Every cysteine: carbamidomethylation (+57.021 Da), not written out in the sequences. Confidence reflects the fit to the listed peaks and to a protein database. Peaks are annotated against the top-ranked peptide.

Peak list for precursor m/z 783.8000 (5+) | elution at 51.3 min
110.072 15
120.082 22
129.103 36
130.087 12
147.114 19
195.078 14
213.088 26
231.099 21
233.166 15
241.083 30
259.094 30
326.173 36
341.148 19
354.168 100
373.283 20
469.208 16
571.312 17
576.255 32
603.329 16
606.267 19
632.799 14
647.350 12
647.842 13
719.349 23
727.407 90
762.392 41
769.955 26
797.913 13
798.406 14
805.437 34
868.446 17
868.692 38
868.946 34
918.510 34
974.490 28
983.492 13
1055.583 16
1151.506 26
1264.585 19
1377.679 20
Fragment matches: 147.114: y1 +K, 373.283: y3 +LI, 805.437: y7, 918.510: y8 +L, 1055.583: y9 +H, 762.392: y13++, 797.913: y14++ +A, 983.492: y17++ +EEL, 129.103: y1-H2O, 130.087: y1-NH3, 647.350: y11-H2O++, 647.842: y11-NH3++, 974.490: y17-H2O++, 341.148: b3-CH4SO, 469.208: internal PDQQ, 606.267: internal PDQQH, 719.349: internal PDQQHL, 110.072: imm. H
Sequence: (+43.01)-M(+15.99)DVHGRIREILAETIREELAPDQQHLSTEDLIK - fairly confident, 90%
Modified residues: carbamylation on the N-terminus and oxidation on M1; Elemental formula: C166H276N50O57S; Bond coverage: 8 of 32; Taxon: Homo sapiens; Order taken from the database: M1-R16, E17-L19, P21-Q24, S27-D30

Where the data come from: The sample was obtained from Homo sapiens. Protease: trypsin. Fragmentation | HCD.